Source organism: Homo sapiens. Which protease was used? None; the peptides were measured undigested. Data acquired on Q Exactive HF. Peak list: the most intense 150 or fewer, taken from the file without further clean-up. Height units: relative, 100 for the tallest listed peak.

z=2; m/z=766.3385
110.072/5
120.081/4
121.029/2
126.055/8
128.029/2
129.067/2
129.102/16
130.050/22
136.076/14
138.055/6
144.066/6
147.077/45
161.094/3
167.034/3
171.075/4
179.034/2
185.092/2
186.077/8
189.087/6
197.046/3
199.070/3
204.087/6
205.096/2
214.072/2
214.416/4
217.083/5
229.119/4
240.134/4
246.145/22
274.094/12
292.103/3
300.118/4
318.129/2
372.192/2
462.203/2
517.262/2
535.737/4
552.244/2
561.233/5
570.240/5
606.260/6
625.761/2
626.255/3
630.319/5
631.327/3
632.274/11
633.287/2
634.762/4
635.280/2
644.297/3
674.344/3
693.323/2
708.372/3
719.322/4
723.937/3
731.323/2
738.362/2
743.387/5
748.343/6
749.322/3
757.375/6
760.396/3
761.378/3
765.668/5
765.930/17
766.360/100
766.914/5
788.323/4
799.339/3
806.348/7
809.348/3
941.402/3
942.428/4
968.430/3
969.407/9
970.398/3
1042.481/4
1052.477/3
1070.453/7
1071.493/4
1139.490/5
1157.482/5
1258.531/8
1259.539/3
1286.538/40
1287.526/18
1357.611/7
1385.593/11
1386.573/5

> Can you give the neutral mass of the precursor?
Subtract 1.00728 from the m/z and multiply the result by 2: 1530.662 Da.

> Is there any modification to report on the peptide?
No modifications to list.

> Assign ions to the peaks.
| m/z | ion |
|---|---|
| 147.077 | y1 |
| 246.145 | y2 |
| 462.203 | y4 |
| 517.262 | b5 |
| 632.274 | b6 |
| 719.322 | b7 |
| 806.348 | b8 |
| 969.407 | b9 |
| 1070.453 | b10 |
| 535.737 | b10^2+ |
| 1157.482 | b11 |
| 1286.538 | b12 |
| 1385.593 | b13 |
| 693.323 | b13^2+ |
| 129.067 | y1-H2O |
| 130.050 | y1-NH3 |
| 229.119 | y2-NH3 |
| 788.323 | b8-H2O |
| 1052.477 | b10-H2O |
| 1139.490 | b11-H2O |
| 570.240 | b11-H2O^2+ |
| 634.762 | b12-H2O^2+ |
| 941.402 | a9 |
| 1258.531 | a12 |
| 1357.611 | a13 |
| 161.094 | internal TS-CO |
| 171.075 | internal TS-H2O |
| 189.087 | internal TS |
| 199.070 | internal SE-H2O |
| 217.083 | internal SE |
| 300.118 | internal TSE-H2O |
| 318.129 | internal TSE |
| 136.076 | imm. Y |
| 633.287 | b6 13C |
| 970.398 | b9 13C |
| 1259.539 | a12 13C |
| 1287.526 | b12 13C |

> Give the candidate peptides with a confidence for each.
GRTMADSSYTSEVQ (99%)

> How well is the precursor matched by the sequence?
Calc. m/z 766.3383, error +0.3 ppm.

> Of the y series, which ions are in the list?
y1, y2 and y4.